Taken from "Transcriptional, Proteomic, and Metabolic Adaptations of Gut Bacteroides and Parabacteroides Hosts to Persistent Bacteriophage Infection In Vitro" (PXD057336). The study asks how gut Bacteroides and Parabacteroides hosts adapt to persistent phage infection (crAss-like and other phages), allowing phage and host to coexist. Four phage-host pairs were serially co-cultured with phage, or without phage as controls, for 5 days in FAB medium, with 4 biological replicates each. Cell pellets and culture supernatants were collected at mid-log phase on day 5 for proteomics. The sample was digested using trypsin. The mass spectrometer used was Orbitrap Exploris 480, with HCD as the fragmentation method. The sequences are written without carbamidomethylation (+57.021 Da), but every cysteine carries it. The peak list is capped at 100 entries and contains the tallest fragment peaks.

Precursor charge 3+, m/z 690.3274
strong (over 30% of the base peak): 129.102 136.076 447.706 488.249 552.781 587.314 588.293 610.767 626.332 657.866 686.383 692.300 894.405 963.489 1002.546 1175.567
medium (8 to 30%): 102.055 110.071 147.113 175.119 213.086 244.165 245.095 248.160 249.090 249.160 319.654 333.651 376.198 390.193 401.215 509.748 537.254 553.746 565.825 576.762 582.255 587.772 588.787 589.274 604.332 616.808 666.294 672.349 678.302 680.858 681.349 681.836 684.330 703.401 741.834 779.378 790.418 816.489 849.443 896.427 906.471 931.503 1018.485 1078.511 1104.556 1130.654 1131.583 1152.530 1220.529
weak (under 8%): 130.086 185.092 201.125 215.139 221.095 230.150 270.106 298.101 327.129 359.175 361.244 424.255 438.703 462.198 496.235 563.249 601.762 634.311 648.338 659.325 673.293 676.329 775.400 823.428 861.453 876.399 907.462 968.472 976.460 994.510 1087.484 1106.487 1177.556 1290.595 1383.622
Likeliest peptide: GADRHEIDPDGGYVVSPER (0.99)
PTMs: none | Formula: C87H133N27O32 | Precursor mass error: -0.3 ppm | Matched intensity: 55% | Neutral mass: 2067.960 Da
Fragment assignments: 102.055 (imm(E)); 110.071 (imm(H)); 136.076 (imm(Y)); 175.119 (y1); 185.092 (int SP); 213.086 (int DP); 270.106 (int PDG); 327.129 (int PDGG); 333.651 (b6++); 390.193 (b7++); 401.215 (y3); 438.703 (b8-H2O++); 447.706 (b8++); 488.249 (y4); 496.235 (b9++); 537.254 (b5); 553.746 (b10++); 582.255 (b11++); 587.314 (y5); 588.293 (y11++); 601.762 (b12-H2O++); 610.767 (b12++); 666.294 (b6); 684.330 (prec-H2O+++); 686.383 (y6); 692.300 (b13++); 741.834 (b14++); 779.378 (b7); 849.443 (y7); 876.399 (b8-H2O); 894.405 (b8); 906.471 (y8); 963.489 (y9); 1078.511 (y10); 1106.487 (b10); 1175.567 (y11); 1220.529 (b12); 1290.595 (y12)
Likely co-fragmented peptide: M(+15.99)TKADIVNEITK/2 at m/z 689.86, with 147.113 (y1); 248.160 (y2); 249.090 (b2); 361.244 (y3); 563.249 (b5); 604.332 (y5); 676.329 (b6); 703.401 (y6); 775.400 (b7); 931.503 (y8); 1002.546 (y9); 1018.485 (b9)